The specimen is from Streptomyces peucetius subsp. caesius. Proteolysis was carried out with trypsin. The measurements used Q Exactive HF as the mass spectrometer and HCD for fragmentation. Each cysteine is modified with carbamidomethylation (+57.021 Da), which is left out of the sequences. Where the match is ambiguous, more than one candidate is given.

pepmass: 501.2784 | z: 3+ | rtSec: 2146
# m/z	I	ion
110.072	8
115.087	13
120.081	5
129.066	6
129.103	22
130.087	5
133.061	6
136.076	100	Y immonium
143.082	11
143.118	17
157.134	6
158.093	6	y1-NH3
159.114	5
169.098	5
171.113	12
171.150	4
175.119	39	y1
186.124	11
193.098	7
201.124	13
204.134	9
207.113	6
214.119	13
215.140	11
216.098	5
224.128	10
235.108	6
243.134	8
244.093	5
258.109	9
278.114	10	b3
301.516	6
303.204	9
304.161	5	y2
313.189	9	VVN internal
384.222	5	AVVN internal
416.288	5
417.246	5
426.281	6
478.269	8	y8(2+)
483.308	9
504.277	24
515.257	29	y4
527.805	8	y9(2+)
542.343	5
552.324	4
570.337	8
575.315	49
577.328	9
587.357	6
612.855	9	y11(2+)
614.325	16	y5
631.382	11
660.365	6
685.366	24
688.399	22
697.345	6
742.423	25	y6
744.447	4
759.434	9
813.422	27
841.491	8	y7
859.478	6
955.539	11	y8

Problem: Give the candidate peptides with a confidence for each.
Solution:
- GGYAVVNVKVPNER	99%

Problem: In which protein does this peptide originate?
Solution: YcnI family protein (OGH68_18250, A0ABY6I8G4), residues 39 to 52.

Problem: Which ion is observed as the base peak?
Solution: Assignment for m/z 136.076: Y immonium, i.e. the immonium ion of tyrosine.

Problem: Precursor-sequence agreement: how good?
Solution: Theory gives m/z 501.2756; the error is then +5.6 ppm.

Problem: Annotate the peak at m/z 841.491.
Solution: m/z 841.491 is due to y7, that is, the last 7 residues (VKVPNER), charge 1+.